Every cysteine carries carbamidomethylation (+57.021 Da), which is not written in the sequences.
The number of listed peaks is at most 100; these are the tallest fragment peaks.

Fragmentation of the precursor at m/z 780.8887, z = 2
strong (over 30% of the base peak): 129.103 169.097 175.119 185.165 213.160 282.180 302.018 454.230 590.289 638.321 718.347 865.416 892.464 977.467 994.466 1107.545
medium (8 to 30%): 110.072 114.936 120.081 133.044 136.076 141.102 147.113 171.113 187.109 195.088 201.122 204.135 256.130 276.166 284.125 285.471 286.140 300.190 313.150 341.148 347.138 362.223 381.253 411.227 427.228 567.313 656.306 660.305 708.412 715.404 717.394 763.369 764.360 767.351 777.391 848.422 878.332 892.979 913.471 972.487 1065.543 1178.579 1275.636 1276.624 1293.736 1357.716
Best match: IGDPALEFQGQETR (almost certain)
Modified residues: none; Theoretical neutral mass: 1559.7580 Da; Precursor error: +3.1 ppm; Intensity explained: 46%; From protein: Isoform 6 of Titin (TTN, Q8WZ42-6); Position in protein: 4625-4638; Species: Homo sapiens; Neutral mass: 1559.763 Da; Termini: one end was not made by the enzyme; Order not shown by the fragments: I1-G2, G10-E12
Matched peaks:
ion	m/z
immonium F	120.081
b2	171.113
y1	175.119
y2	276.166
internal PAL	282.180
internal DPA	284.125
b3	286.140
internal GDPA	341.148
internal PALE	411.227
b5	454.230
b6	567.313
y5	590.289
y11++	638.321
y6	718.347
y7	865.416
y8	994.466
y9	1107.545
y10	1178.579
y11	1275.636

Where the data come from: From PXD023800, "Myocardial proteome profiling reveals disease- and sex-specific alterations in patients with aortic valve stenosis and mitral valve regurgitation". Material from Homo sapiens was analysed. Sample details: run type: pooled QC; method: Q Exactive HF-X, label-free data-dependent acquisition, unfractionated. The proteins were cleaved with trypsin. MS/MS fragmentation: HCD.